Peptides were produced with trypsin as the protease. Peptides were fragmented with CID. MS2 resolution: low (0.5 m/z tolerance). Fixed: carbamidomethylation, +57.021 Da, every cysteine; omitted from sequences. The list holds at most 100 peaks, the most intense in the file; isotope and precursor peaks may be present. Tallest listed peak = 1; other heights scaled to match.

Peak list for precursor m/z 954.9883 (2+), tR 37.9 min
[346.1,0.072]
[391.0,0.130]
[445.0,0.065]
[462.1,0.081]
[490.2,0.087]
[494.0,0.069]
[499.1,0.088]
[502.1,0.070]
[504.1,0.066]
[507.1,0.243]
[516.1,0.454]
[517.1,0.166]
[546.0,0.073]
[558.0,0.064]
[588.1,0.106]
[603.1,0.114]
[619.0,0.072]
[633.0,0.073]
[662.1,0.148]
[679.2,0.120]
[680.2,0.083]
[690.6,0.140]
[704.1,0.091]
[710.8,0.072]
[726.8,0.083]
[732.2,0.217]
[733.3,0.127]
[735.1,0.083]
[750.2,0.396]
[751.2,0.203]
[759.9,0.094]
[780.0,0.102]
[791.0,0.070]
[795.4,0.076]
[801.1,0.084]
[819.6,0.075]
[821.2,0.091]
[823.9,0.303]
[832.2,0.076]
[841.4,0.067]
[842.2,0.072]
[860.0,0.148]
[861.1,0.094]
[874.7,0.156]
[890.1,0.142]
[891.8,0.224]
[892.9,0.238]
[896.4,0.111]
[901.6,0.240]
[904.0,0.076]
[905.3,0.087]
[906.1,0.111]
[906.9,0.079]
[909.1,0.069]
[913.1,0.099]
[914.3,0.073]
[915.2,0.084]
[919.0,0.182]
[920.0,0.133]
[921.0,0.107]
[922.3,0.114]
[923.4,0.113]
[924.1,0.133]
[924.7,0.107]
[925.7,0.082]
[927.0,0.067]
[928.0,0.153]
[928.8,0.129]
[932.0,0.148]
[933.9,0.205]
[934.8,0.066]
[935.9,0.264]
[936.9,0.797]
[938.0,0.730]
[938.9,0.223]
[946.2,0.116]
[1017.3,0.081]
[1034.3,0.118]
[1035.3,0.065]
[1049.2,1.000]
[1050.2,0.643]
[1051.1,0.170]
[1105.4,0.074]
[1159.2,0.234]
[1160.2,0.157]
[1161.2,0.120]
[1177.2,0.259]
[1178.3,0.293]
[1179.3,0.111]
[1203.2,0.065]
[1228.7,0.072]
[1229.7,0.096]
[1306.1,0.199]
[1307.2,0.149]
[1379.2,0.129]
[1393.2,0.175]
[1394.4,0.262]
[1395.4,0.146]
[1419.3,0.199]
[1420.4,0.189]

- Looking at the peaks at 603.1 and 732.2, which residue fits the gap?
  Between the peaks lies a gap of 129.1, matching glutamate (E), for which the residue mass is 129.0.

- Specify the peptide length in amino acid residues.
  18 residues long.

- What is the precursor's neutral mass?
  It is 1907.962 Da, since (m/z − 1.00728) × 2 gives that value.

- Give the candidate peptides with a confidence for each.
  VYGAVLEKPSDAYPNASK
Probability correct: 99%

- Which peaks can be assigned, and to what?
  391.0 -> b4, 516.1 -> y5, 517.1 -> y5 isotope, 603.1 -> b6, 679.2 -> y6, 704.1 -> a7, 732.2 -> b7, 733.3 -> b7 isotope, 750.2 -> y7, 751.2 -> y7 isotope, 823.9 -> y16(2+), 832.2 -> a8, 842.2 -> b8-H2O, 905.3 -> y17(2+), 1049.2 -> y10, 1050.2 -> y10 isotope, 1159.2 -> b11, 1160.2 -> b11 isotope, 1177.2 -> y11, 1306.1 -> y12, 1307.2 -> y12 isotope, 1393.2 -> b13, 1419.3 -> y13, 1420.4 -> y13 isotope

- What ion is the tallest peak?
  The ion at m/z 1049.2 is y10, corresponding to the last 10 residues (PSDAYPNASK), charge 1+.

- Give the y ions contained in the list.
  y5, y6, y7, y10, y11, y12, y13, y16 and y17.